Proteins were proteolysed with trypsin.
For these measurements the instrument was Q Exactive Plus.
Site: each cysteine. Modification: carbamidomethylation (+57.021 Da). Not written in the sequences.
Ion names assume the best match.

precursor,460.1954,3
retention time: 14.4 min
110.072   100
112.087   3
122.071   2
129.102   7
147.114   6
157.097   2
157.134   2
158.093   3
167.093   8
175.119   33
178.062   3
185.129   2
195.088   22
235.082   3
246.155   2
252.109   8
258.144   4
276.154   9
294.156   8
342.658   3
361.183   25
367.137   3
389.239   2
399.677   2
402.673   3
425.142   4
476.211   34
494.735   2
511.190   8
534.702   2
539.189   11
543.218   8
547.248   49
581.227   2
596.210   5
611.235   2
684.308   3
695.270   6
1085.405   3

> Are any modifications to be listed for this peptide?
No, there is none to report.

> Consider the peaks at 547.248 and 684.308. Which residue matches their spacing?
The residue mass of histidine (H) is 137.059, which matches the gap of 137.060.

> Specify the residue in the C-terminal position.
Arginine, written R.

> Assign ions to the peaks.
  110.072 imm H
  112.087 imm R-NH3
  129.102 a2
  157.097 b2
  158.093 y1-NH3
  167.093 int. GH-CO
  175.119 y1
  195.088 int. GH
  252.109 int. NH
  294.156 b3
  342.658 y6++
  361.183 y3
  367.137 int. DNH
  399.677 y7++
  425.142 int. HGDD
  476.211 y4
  534.702 y10-NH3++
  543.218 y10++
  547.248 y5
  581.227 b6
  684.308 y6
  695.270 b7

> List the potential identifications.
* VGHGDDNHADADR 0.99